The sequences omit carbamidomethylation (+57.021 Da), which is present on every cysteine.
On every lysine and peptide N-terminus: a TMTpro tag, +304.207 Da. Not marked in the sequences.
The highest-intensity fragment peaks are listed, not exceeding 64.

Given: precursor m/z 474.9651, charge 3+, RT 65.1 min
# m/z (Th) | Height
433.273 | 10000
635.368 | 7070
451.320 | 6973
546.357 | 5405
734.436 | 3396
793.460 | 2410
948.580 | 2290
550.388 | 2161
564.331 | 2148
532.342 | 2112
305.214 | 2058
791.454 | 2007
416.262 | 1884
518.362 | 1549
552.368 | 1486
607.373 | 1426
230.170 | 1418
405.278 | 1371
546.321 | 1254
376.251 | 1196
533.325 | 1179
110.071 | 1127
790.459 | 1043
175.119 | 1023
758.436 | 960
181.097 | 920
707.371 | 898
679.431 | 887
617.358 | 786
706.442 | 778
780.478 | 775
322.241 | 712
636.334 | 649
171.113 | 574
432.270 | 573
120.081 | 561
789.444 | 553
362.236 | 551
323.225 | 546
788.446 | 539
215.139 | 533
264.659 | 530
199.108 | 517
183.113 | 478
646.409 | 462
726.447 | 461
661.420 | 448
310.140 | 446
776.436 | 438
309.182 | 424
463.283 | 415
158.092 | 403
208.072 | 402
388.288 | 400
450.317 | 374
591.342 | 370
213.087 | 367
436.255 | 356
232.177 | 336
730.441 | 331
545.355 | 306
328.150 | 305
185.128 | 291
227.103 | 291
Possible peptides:
- QIPTEVK | 0.99
Modifications: only the fixed ones | Chemical formula: C52[13C]14H113N11[15N]4O18 | Monoisotopic mass: 1421.8739 Da | Mass error: -0.3 ppm | Explained intensity: 39% | Cleavages seen: 6 of 6 | Neutral mass: 1421.873 Da
Annotated peaks:
mz,ion
433.273,b1+
451.320,y1+
546.357,b2+
550.388,y2+
305.214,cleaved tag
518.362,a2+
405.278,a1+
679.431,y3+
780.478,y4+
726.447,b4-H2O+
661.420,y3-H2O+
310.140,internal-PTE-H2O
328.150,internal-PTE

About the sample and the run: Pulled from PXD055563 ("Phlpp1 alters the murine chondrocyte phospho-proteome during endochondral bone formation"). Species sampled: Mus musculus. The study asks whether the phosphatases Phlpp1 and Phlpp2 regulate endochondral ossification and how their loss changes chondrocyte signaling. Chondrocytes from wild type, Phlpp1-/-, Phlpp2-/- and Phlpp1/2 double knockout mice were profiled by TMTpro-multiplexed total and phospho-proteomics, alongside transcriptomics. Experimental condition: material: chondrocytes; extract: total protein (unenriched); fraction: 06. Peptides were produced with trypsin as the protease. The instrument used was Orbitrap Fusion Lumos.